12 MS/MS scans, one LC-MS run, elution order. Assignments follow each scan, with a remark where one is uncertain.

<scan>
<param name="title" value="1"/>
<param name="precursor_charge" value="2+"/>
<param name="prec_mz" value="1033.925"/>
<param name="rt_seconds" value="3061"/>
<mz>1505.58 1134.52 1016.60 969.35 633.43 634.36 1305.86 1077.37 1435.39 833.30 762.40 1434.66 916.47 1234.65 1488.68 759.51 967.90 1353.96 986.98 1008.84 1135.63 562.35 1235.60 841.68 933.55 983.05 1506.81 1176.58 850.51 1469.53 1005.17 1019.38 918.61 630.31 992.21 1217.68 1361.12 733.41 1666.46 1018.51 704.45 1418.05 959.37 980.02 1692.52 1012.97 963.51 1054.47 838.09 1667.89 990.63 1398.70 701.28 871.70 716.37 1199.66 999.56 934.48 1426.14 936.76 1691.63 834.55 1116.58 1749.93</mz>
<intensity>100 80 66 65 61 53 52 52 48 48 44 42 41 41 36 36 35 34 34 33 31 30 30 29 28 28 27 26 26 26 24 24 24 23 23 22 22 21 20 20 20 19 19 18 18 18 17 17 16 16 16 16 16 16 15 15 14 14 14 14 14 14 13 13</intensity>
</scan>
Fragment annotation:
y6: 562.35
y7: 633.43
b6: 704.45
y8: 762.40
y9: 833.30
b8-NH3: 916.47
b8: 933.55
b8 13C: 934.48
b9: 990.63
y11: 1077.37
y12-H2O: 1116.58
y12: 1134.52
y12 13C: 1135.63
b11-NH3: 1217.68
b11: 1234.65
b11 13C: 1235.60
b13: 1434.66
b14-NH3: 1488.68
Top hit: TLWTSDTQGDEAEAGEGGEN
ID confidence: probable, 90%
Runners-up: none found
Matched intensity: 34%

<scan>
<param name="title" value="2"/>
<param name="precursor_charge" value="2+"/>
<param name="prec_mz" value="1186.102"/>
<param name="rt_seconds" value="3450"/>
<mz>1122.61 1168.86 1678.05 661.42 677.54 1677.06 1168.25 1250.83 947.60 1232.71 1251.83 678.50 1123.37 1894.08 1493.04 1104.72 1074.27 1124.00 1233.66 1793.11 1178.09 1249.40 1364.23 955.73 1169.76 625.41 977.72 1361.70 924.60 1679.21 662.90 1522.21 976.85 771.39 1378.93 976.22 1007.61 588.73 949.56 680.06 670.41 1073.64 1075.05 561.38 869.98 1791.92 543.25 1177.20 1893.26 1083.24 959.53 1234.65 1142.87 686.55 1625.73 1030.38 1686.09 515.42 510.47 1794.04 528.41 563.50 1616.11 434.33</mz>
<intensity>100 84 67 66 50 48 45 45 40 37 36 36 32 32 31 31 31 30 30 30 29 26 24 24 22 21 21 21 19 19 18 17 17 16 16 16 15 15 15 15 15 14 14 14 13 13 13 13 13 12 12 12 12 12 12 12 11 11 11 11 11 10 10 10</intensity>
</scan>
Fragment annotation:
b6-NH3: 563.50
b7-H2O or y7-H2O: 677.54
y10: 924.60
y11-H2O: 1007.61
y22²⁺: 1073.64
b11-NH3: 1104.72
y12: 1122.61
p-H2O²⁺: 1177.20
y13: 1250.83
y13 13C: 1251.83
y14: 1378.93
y17: 1677.06
y18: 1791.92
y19: 1893.26
Top hit: QPGPVTN[+0.9840]GQLQQPTTGAASGGYIK
ID confidence: possible, 60%
Runners-up: QPGPVTNGQ[+0.9840]LQQPTTGAASGGYIK (unlikely, 5%); QPGPVTNGQLQQ[+0.9840]PTTGAASGGYIK (unlikely, 5%); anything else (unlikely, 30%)

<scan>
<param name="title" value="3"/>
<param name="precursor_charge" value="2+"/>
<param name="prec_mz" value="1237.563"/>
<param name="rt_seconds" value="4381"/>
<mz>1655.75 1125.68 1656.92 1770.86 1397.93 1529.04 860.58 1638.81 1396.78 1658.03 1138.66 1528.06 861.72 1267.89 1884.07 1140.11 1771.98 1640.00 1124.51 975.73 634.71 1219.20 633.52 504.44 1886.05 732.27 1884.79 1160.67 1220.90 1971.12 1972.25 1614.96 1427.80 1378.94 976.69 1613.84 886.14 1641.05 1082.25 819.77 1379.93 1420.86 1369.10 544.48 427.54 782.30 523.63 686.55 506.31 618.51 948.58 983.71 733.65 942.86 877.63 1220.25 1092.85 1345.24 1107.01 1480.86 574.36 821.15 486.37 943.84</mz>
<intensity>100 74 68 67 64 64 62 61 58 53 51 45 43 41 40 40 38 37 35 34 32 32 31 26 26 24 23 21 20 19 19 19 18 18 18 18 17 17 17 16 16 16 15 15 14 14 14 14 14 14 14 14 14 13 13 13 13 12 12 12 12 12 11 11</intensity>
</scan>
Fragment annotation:
b5: 427.54
y4-H2O: 486.37
y4: 504.44
y5: 633.52
y10²⁺: 634.71
b7-NH3: 686.55
y13-H2O²⁺: 819.77
y7: 860.58
y7 13C: 861.72
y14²⁺: 886.14
y15²⁺: 942.86
y8: 975.73
y8 13C: 976.69
y18²⁺: 1124.51
y9: 1138.66
y10: 1267.89
y11: 1396.78
b13-H2O: 1480.86
y12: 1528.06
b14: 1613.84
b14 13C: 1614.96
y13: 1655.75
y13 13C: 1656.92
y14: 1770.86
y14 13C: 1771.98
y15: 1884.07
Top hit: GPASNYLDQMEEYDKVEEISR isolated at M+1
ID confidence: probable, 95%
Runners-up: none found
Matched intensity: 51%

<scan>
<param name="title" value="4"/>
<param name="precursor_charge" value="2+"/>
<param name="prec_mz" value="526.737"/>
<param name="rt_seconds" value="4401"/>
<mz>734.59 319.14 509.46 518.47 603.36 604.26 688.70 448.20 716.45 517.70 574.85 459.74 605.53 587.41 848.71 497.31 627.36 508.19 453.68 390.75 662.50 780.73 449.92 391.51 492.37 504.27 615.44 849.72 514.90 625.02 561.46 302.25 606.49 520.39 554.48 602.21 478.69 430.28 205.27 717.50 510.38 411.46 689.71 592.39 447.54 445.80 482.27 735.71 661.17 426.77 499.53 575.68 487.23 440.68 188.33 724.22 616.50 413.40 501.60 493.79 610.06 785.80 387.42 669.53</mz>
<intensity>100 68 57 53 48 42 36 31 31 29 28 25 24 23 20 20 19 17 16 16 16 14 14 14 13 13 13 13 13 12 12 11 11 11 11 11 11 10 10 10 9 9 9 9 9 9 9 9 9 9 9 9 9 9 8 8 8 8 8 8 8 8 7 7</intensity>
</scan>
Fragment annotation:
y1: 205.27
y2-NH3: 302.25
y2: 319.14
y3: 448.20
b4: 492.37
y4: 561.46
b5-H2O: 587.41
b5: 605.53
b5 13C: 606.49
y5: 662.50
b6-H2O: 716.45
b6: 734.59
b6 13C: 735.71
b7: 848.71
b7 13C: 849.72
Top hit: DFQTLENW
ID confidence: confident, 98%
Runners-up: none found
Matched intensity: 34%

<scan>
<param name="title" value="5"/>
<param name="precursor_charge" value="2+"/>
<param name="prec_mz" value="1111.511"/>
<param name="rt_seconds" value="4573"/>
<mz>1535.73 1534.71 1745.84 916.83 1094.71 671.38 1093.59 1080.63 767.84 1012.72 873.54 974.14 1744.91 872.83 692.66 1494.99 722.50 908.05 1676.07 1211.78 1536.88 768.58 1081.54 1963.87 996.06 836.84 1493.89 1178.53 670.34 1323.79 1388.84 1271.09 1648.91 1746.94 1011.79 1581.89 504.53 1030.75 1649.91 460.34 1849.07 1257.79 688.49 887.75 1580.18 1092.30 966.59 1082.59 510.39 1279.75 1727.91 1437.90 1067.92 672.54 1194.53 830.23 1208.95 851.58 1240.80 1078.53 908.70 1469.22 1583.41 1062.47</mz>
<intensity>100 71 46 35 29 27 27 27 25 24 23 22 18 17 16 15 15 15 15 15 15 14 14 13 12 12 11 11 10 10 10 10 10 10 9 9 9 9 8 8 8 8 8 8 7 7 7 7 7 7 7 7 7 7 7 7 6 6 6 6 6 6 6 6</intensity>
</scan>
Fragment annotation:
b4-H2O: 460.34
y4: 504.53
b6-H2O: 670.34
b6-NH3: 671.38
b6-NH3 13C: 672.54
b6: 688.49
y6: 722.50
b7-NH3: 768.58
y16²⁺: 916.83
b9-NH3: 1012.72
y9-H2O: 1062.47
y9: 1080.63
y9 13C: 1081.54
b11-NH3: 1240.80
b11: 1257.79
y12: 1437.90
y13: 1534.71
y15-NH3: 1727.91
y15: 1744.91
Top hit: YLNSPLPDEIDENSMEDIK
ID confidence: confident, 99%
Runners-up: none found
Matched intensity: 33%

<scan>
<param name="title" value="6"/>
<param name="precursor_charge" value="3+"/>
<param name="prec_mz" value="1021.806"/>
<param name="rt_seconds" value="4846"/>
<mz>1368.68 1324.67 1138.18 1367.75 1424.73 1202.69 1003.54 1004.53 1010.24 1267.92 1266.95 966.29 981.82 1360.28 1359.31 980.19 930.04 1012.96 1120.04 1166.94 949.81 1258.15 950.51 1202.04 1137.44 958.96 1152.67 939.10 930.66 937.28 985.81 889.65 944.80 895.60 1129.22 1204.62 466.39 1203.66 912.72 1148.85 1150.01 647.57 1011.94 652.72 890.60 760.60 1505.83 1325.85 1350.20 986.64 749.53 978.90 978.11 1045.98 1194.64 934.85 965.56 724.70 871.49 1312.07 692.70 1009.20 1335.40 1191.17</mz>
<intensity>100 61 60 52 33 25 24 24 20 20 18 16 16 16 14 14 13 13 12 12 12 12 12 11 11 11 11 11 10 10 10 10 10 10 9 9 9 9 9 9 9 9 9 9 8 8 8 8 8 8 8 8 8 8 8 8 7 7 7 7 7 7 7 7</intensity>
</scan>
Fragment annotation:
y12²⁺: 692.70
y13²⁺: 749.53
b16²⁺: 889.65
y16²⁺: 930.04
y17²⁺: 965.56
y20²⁺: 1137.44
y21²⁺: 1202.04
b11: 1204.62
y22²⁺: 1266.95
y24²⁺: 1367.75
Top hit: TNISDEESEQATEMLVHNAQNLM[+15.9949]QSVK isolated at M+1
ID confidence: possible, 40%
Runners-up: TNISDEESEQ[+0.9840]ATEMLVHNAQNLM[+15.9949]QSVK (unlikely, 15%); anything else (possible, 45%)

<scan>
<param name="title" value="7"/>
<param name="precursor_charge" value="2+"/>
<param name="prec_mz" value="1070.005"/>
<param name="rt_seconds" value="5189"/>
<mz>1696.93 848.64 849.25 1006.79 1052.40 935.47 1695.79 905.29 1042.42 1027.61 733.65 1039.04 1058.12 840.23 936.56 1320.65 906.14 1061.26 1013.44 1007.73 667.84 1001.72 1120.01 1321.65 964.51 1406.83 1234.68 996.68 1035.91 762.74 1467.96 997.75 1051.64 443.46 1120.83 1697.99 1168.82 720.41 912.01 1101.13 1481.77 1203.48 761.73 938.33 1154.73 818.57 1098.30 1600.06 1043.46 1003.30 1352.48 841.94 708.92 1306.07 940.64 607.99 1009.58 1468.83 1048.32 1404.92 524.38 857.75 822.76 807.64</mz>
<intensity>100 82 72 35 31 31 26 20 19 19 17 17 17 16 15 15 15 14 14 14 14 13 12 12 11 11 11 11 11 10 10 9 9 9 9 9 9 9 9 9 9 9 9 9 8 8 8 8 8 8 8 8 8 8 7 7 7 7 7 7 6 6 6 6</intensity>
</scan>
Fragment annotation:
b4: 443.46
y6: 733.65
b7: 818.57
y7 or y15²⁺: 848.64
y16²⁺ or b8: 905.29
y8: 935.47
y8 13C: 936.56
b9-H2O: 1001.72
y9: 1006.79
y9 13C: 1007.73
y12: 1320.65
y12 13C: 1321.65
y13: 1467.96
y13 13C: 1468.83
y15: 1695.79
Top hit: SEIIPMFSNLASDEQDSVR isolated at M+1
ID confidence: unlikely, 30%
Runners-up: SEIIPMFSNLASDEQ[+0.9840]DSVR (unlikely, 25%); SEIIPMFSN[+0.9840]LASDEQDSVR (unlikely, 15%); anything else (unlikely, 30%)

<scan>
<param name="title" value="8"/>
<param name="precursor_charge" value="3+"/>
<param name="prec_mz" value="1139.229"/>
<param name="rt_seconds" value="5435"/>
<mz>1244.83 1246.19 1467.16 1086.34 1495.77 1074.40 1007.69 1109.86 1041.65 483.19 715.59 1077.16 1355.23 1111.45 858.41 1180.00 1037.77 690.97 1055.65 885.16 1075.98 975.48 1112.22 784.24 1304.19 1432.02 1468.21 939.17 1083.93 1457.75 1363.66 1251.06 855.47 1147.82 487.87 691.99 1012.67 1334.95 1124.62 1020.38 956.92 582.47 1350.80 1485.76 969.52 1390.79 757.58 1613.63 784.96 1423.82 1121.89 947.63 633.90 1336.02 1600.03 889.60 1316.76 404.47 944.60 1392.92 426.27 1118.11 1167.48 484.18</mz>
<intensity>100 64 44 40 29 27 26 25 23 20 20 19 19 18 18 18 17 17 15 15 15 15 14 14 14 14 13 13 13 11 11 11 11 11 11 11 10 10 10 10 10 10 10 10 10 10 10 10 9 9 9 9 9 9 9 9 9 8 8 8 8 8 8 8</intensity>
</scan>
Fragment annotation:
y4: 426.27
y5: 483.19
y5 13C: 484.18
y6: 582.47
y8: 784.24
b20-H2O²⁺: 1077.16
b20²⁺: 1086.34
y12: 1244.83
y23-H2O²⁺: 1246.19
b25-H2O²⁺: 1350.80
b27-H2O²⁺: 1457.75
b27²⁺: 1467.16
Top hit: ILHTLLASGEDALDFTQESEPSYISDVGPPGR isolated at M+1
ID confidence: possible, 60%
Runners-up: ILHTLLASGEDALDFTQ[+0.9840]ESEPSYISDVGPPGR (unlikely, 25%); anything else (unlikely, 15%)

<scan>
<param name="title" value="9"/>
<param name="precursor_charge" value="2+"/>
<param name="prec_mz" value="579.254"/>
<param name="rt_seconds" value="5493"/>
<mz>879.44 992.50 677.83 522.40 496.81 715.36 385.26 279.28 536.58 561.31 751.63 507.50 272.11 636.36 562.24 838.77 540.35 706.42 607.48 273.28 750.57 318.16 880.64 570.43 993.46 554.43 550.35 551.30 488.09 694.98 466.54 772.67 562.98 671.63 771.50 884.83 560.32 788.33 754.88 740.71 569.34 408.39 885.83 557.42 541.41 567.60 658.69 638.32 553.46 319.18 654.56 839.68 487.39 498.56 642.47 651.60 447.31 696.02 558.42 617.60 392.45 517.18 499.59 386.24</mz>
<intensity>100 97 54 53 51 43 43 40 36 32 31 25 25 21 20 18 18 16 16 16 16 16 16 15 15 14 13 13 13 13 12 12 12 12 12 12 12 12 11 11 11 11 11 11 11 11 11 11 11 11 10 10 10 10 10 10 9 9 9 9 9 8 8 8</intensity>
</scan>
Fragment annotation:
y2 or b2: 279.28
y3: 408.39
b4: 522.40
p-H2O²⁺: 570.43
y5: 636.36
b6: 750.57
y6: 751.63
y7 or b7: 879.44
b8: 992.50
b8 13C: 993.46
Top hit: FMQDPMEIF
ID confidence: confident, 98%
Runners-up: none found
Matched intensity: 32%

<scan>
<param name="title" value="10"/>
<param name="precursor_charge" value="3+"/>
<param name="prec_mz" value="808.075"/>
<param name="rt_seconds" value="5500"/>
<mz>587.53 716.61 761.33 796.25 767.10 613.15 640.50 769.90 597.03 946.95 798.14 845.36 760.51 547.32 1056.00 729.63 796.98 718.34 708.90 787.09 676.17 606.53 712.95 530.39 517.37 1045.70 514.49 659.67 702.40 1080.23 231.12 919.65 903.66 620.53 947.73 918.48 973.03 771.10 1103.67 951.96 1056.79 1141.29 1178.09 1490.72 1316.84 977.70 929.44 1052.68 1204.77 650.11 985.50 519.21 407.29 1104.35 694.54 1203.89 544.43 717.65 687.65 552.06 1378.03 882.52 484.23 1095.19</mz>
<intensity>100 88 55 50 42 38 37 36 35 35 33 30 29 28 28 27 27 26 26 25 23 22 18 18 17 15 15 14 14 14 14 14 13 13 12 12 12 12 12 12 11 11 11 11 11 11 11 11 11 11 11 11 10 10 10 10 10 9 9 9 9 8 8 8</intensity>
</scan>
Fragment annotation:
y5: 530.39
y6: 587.53
b13-H2O²⁺: 650.11
b6: 659.67
b14²⁺: 687.65
y7 or b7: 716.61
b15²⁺: 761.33
b17-H2O²⁺ or y17-H2O²⁺: 845.36
y18²⁺: 882.52
b19²⁺: 946.95
b10: 1045.70
b12: 1203.89
b13: 1316.84
y14: 1378.03
Top hit: FVVEAIGDDVGTLGFSVEGPSQAK
ID confidence: probable, 90%
Runners-up: none found
Matched intensity: 31%

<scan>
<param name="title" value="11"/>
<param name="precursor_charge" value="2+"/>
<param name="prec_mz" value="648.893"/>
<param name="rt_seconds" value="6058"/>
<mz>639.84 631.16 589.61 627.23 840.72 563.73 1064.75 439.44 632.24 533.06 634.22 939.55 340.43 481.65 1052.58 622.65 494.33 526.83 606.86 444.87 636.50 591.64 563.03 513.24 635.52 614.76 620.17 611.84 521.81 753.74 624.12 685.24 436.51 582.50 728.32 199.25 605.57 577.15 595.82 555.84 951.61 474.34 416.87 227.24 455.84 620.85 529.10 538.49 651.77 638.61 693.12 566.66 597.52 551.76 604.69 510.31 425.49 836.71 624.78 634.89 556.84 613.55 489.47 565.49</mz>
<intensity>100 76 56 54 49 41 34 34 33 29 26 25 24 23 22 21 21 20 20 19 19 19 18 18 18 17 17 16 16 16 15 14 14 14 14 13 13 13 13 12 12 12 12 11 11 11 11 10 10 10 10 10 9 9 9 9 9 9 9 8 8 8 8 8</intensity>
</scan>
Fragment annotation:
a2: 199.25
b2: 227.24
b3: 340.43
b4: 439.44
p-H2O²⁺: 639.84
b8: 836.71
b9: 951.61
b10: 1064.75
Top hit: LLIVSNPVDILT
ID confidence: likely, 65%
Runners-up: LIIVSNPVDILT (unlikely, 35%)

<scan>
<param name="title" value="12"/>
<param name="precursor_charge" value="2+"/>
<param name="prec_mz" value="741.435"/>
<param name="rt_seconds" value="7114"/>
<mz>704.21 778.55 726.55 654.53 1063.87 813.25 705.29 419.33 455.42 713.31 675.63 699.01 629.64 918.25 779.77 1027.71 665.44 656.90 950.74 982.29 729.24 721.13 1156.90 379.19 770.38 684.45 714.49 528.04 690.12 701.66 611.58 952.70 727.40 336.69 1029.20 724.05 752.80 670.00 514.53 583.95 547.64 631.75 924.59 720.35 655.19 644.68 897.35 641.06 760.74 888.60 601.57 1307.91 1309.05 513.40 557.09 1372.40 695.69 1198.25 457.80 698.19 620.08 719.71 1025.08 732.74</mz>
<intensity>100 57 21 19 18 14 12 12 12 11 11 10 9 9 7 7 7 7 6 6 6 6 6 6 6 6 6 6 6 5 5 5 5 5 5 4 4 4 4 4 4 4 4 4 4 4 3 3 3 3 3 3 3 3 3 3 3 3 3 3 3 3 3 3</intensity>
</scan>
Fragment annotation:
y4: 419.33
b4: 455.42
y6-H2O: 629.64
b6: 665.44
y7: 704.21
y7 13C: 705.29
b7-H2O: 760.74
b7: 778.55
b9: 950.74
y10: 1027.71
b10: 1063.87
b12: 1307.91
b12 13C: 1309.05
Top hit: VILEPLIGDLPFVG
ID confidence: confident, 99%
Runners-up: none found
Matched intensity: 47%

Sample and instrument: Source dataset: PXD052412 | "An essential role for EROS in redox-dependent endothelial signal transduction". This sample is of Homo sapiens origin. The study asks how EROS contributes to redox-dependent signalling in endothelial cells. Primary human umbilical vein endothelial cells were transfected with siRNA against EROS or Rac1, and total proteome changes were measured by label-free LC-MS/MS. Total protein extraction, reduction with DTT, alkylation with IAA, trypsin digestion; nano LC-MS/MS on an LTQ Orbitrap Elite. Conditions of this sample: strain: HUVEC; material: cells. Peptides were generated by digestion with trypsin. The instrument in this experiment was LTQ Orbitrap Elite; ions were fragmented by CID. MS2 resolution: low (0.5 m/z tolerance).